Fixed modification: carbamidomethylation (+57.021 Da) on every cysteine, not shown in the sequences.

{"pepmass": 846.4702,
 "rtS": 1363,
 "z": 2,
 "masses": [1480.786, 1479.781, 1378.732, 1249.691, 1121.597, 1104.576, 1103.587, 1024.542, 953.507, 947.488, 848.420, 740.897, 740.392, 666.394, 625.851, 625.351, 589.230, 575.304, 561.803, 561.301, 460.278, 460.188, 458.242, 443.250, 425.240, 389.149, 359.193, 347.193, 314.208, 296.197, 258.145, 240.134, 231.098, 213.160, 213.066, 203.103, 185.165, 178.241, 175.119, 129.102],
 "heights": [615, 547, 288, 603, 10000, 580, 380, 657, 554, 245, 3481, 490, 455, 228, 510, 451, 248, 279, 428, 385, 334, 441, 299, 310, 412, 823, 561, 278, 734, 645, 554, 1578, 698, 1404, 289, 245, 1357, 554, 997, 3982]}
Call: VITEKPAGTETVYKR
Conf.: 0.99
Lower-ranked matches: none
Modified residues: none
Chemical formula: C75H126N20O24
Calculated mass: 1690.9254 Da
Explained intensity: 70%
Residues whose order the peaks leave open: V1-I2, G8-E10, T11-K14
Peak assignments: 175.119 = y(1); 185.165 = a(2); 203.103 = internal TE-CO; 213.160 = b(2); 231.098 = internal TE; 240.134 = internal EK-H2O; 258.145 = internal EK; 296.197 = b(3)-H2O; 314.208 = b(3); 359.193 = internal TEK; 425.240 = b(4)-H2O; 443.250 = b(4); 561.301 = y(10)^2+; 561.803 = y(10)^2+ isotope; 625.351 = y(11)^2+; 625.851 = y(11)^2+ isotope; 666.394 = y(5); 740.392 = y(13)^2+; 740.897 = y(13)^2+ isotope; 953.507 = y(8); 1024.542 = y(9); 1103.587 = y(10)-H2O; 1104.576 = y(10)-NH3; 1121.597 = y(10); 1249.691 = y(11); 1378.732 = y(12); 1479.781 = y(13); 1480.786 = y(13) isotope

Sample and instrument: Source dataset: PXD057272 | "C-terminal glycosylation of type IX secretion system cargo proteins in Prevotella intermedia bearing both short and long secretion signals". Biological source: Prevotella intermedia ATCC 25611 = DSM 20706. Sample details: strain: ATCC 25611; medium: brain-heart infusion and tryptic soy broth with hemin, vitamin K and cysteine; time: 24 h growth. Proteins were proteolysed with trypsin. The instrument was Orbitrap Fusion Lumos.